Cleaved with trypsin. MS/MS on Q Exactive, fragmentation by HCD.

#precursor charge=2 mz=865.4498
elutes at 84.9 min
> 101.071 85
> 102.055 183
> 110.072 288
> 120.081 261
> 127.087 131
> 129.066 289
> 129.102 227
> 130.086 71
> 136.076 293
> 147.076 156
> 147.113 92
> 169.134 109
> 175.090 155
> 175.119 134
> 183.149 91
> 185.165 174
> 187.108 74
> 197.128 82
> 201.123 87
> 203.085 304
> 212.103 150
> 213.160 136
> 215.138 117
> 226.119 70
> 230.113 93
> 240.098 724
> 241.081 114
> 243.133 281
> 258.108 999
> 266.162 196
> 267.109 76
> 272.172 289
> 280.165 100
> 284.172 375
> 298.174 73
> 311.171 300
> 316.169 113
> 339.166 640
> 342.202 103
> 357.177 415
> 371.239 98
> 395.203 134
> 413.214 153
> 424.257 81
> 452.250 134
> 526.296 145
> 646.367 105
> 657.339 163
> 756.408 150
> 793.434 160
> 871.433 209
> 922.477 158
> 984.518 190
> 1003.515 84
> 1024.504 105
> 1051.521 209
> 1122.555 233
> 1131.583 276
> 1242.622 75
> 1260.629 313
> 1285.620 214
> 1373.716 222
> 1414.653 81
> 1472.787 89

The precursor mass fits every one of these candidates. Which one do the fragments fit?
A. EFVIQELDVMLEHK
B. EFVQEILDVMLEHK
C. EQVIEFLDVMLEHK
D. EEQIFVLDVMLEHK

Candidate C, EQVIEFLDVMLEHK. Matched b and y ions by option: 8 for A, 8 for B, 14 for C and 8 for D.

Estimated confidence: highly likely, 90%
Annotation:
- b2, 258.11
- b2-H2O, 240.10
- b3-H2O, 339.17
- b3, 357.18
- y2, 284.17
- y10, 1260.63
- imm(H), 110.07
- IE internal, 243.13
- y9, 1131.58
- imm(F), 120.08
- y1-H2O, 129.10
- y11, 1373.72
- y7, 871.43
- y2-H2O, 266.16
- y8, 984.52
- a1, 102.06
- VI-CO internal, 185.17
- y5, 657.34
- y3, 413.21
- y6, 756.41
- y4, 526.30
- VI internal, 213.16
- y3-H2O, 395.20
- b4-H2O, 452.25
- IE-CO internal, 215.14
- b2-NH3, 241.08
- VIE internal, 342.20
- a2, 230.11
- y1, 147.11
- y12, 1472.79
- imm(Q), 101.07
- EH internal, 267.11
- y10-H2O, 1242.62
- y1-NH3, 130.09